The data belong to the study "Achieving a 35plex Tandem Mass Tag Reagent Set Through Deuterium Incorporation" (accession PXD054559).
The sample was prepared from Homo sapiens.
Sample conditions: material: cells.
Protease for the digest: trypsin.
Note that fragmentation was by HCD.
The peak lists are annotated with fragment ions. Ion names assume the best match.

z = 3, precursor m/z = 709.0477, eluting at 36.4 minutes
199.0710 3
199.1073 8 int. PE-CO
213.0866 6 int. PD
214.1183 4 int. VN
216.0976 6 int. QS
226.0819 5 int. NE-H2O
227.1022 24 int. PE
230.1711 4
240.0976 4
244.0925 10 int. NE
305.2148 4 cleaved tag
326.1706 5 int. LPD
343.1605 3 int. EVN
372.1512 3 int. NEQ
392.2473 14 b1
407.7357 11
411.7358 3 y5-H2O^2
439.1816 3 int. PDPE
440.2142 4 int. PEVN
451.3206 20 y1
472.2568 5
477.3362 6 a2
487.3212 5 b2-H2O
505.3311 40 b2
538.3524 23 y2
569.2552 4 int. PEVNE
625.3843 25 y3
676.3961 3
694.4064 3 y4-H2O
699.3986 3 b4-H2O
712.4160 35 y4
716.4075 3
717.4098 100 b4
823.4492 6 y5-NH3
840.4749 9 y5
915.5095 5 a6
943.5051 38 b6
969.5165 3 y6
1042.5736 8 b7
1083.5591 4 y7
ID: [+304.2071]-SLPDPEVNEQSSSK[+304.2071]
Confidence in the match: secure
Modifications: a TMTpro tag on the N-terminus and a TMTpro tag on K14; Elemental formula: C78[13C]14H151N19[15N]4O33; Protein: Ribonucleases P/MRP protein subunit POP1 (POP1, Q99575); Protein positions: 65-78; Cleavage: one end was not made by the enzyme